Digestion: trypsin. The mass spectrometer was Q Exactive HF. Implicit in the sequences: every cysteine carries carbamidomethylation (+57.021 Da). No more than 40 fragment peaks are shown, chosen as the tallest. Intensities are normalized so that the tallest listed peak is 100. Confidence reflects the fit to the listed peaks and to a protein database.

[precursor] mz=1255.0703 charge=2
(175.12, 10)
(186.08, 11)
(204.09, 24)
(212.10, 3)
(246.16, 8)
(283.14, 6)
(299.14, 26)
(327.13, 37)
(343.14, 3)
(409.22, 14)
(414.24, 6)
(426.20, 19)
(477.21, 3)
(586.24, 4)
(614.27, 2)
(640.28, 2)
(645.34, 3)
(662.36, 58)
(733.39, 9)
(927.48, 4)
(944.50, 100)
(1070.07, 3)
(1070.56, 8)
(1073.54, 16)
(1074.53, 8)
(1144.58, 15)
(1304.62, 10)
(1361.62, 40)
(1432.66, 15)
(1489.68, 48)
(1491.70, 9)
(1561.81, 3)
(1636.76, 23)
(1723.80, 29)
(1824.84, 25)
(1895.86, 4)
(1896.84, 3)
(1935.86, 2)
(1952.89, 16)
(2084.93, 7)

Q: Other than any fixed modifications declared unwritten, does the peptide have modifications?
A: None.

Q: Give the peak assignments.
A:
* 175.12 = y_1
* 246.16 = y_2
* 409.22 = y_3
* 662.36 = y_6
* 733.39 = y_7
* 944.50 = y_9
* 1073.54 = y_10
* 1144.58 = y_11
* 1304.62 = y_12
* 1361.62 = y_13
* 1432.66 = y_14
* 1489.68 = y_15
* 1636.76 = y_16
* 1723.80 = y_17
* 1824.84 = y_18
* 1895.86 = y_19
* 1952.89 = y_20
* 327.13 = b_2
* 426.20 = b_3
* 614.27 = b_5
* 645.34 = y_6-NH3
* 927.48 = y_9-NH3
* 1935.86 = y_20-NH3
* 299.14 = a_2
* 212.10 = PN internal
* 283.14 = PNA internal

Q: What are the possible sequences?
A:
1) YYVMGATSFGAGCAEPNAPGVYAR | near certain

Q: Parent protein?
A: Peptidase S1 domain-containing protein (DPMN_026703, A0A9D4RDS5), residues 191 to 214.

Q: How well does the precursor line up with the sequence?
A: theoretical_mz=1255.0674; error=+2.3 ppm.